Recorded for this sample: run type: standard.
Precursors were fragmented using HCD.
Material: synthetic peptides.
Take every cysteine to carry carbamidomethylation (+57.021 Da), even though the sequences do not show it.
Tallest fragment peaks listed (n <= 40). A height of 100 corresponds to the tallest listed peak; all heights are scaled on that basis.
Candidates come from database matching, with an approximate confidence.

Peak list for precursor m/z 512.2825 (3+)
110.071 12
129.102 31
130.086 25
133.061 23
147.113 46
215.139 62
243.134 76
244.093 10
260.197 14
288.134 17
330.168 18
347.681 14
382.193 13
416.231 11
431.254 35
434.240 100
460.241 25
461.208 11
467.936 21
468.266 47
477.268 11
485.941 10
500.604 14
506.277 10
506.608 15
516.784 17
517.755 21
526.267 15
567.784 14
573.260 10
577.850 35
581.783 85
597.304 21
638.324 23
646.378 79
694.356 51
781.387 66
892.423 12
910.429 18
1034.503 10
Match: DQHERPSALQLLK, very high, 99%
Mods: none; Formula: C66H111N21O21; Monoisotopic mass: 1533.8263 Da; Precursor mass error: -0.4 ppm; Backbone bonds with an ion: 7 of 12; Measured neutral mass: 1533.826 Da
Peaks accounted for:
110.071 12 H immonium
129.102 31 y1-H2O
130.086 25 y1-NH3
133.061 23 ?
147.113 46 y1
215.139 62 ?
243.134 76 ?
244.093 10 b2
260.197 14 y2
288.134 17 ?
330.168 18 ?
347.681 14 ?
382.193 13 ?
416.231 11 ?
431.254 35 y11+++
434.240 100 ?
460.241 25 ?
461.208 11 b8++
467.936 21 ?
468.266 47 ?
477.268 11 ?
485.941 10 ?
500.604 14 ?
506.277 10 prec-H2O+++
506.608 15 prec-NH3+++
516.784 17 ?
517.755 21 b9++
526.267 15 ?
567.784 14 ?
573.260 10 ?
577.850 35 y10++
581.783 85 b10++
597.304 21 ?
638.324 23 b11++
646.378 79 y11++
694.356 51 ?
781.387 66 ?
892.423 12 ?
910.429 18 ?
1034.503 10 b9